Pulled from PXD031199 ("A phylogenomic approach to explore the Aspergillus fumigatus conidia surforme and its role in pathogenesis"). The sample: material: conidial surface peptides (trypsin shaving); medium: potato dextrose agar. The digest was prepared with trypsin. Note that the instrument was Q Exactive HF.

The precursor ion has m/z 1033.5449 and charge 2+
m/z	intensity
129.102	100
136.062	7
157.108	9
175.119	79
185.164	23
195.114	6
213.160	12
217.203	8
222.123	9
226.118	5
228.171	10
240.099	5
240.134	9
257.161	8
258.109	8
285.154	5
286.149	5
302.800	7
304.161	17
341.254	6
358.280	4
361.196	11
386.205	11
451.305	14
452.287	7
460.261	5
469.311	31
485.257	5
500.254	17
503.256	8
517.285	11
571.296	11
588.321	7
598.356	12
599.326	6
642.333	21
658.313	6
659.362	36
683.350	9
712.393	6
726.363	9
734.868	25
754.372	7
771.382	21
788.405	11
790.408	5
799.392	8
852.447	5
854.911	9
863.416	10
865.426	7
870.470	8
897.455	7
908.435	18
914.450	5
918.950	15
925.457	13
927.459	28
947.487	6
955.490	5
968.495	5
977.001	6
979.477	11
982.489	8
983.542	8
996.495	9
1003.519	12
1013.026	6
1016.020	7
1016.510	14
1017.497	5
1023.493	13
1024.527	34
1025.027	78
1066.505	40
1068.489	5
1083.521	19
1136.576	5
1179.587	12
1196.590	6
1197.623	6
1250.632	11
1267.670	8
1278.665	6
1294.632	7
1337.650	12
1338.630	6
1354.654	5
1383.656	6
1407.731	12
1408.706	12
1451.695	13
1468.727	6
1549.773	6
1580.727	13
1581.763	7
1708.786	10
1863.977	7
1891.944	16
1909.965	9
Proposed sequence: IVKQENSAISAHEAAGRER
Probability correct: 0.99
Mods: none
Calculated mass: 2065.0665 Da
Explained intensity: 70%
Bonds covered: 18 of 18
Order not fixed by the main ion series: none
Annotated peaks: [(175.119, "y1"), (1025.027, "prec-17(2+)"), (1066.505, "y10-17"), (659.362, "y6"), (1024.527, "prec-18(2+)"), (469.311, "b4"), (927.459, "y17(2+)"), (734.868, "y14(2+)"), (185.164, "a2"), (771.382, "y7-17"), (642.333, "y6-17"), (1083.521, "y10"), (908.435, "y8-17"), (304.161, "y2"), (500.254, "y4-17"), (1891.944, "b18"), (918.950, "y17-17(2+)"), (451.305, "b4-18"), (1451.695, "y14-17"), (925.457, "y8"), (1580.727, "y15-17"), (1407.731, "b13"), (1179.587, "y11-17"), (1337.650, "y13-17"), (598.356, "b5"), (213.160, "b2"), (788.405, "y7"), (979.477, "y9-17"), (1250.632, "y12-17"), (517.285, "y4"), (571.296, "y5-17"), (386.205, "internal KQE"), (228.171, "internal VK"), (1708.786, "y16-17"), (863.416, "y16(2+)"), (726.363, "y14-17(2+)"), (854.911, "y16-17(2+)"), (157.108, "y1-18"), (996.495, "y9"), (258.109, "internal QE"), (257.161, "internal KQ"), (1267.670, "y12"), (983.542, "b9"), (870.470, "b8"), (799.392, "y15(2+)"), (588.321, "y5"), (452.287, "b4-17"), (977.001, "y18(2+)"), (1549.773, "b15"), (341.254, "b3"), (1278.665, "b12"), (712.393, "b6"), (1196.590, "y11"), (1468.727, "y14"), (240.099, "internal QE-18"), (460.261, "y3"), (286.149, "y2-18"), (852.447, "b8-18"), (968.495, "y18-17(2+)")]